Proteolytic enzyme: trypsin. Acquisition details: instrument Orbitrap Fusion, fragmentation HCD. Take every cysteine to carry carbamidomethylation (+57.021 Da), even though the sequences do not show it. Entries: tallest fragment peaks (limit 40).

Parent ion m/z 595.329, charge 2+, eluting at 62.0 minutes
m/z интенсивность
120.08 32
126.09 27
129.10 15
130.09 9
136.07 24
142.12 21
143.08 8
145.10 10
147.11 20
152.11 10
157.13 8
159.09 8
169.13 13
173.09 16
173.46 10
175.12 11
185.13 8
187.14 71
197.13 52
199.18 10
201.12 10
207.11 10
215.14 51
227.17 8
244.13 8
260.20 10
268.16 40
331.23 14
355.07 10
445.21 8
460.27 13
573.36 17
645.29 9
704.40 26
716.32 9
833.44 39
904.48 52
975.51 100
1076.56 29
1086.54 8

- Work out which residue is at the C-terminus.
  The residue is lysine (K).

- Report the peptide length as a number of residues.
  A total of 11 residues.

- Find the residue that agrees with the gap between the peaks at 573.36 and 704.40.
  The peaks are 131.04 apart, matching methionine (M) with residue mass 131.04.

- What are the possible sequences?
  LTAAEMIEAIK
Chance of being right: 0.99

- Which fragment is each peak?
  * 975.51 = y9
* 187.14 = a2
* 197.13 = b2-H2O
* 904.48 = y8
* 215.14 = b2
* 268.16 = b3-H2O
* 833.44 = y7
* 1076.56 = y10
* 704.40 = y6
* 147.11 = y1
* 573.36 = y5
* 173.09 = internal TA
* 129.10 = y1-H2O
* 331.23 = y3
* 460.27 = y4
* 145.10 = internal TA-CO
* 260.20 = y2
* 130.09 = y1-NH3
* 445.21 = internal AEMI
* 157.13 = internal AI-CO
* 143.08 = internal AA
* 244.13 = internal TAA
* 185.13 = internal AI

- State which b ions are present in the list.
  b2.

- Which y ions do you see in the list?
  y1, y2, y3, y4, y5, y6, y7, y8, y9 and y10.

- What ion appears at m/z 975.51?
  m/z 975.51 = y9; the last 9 residues (AAEMIEAIK), charge 1+.

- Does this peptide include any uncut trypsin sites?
  The peptide contains none.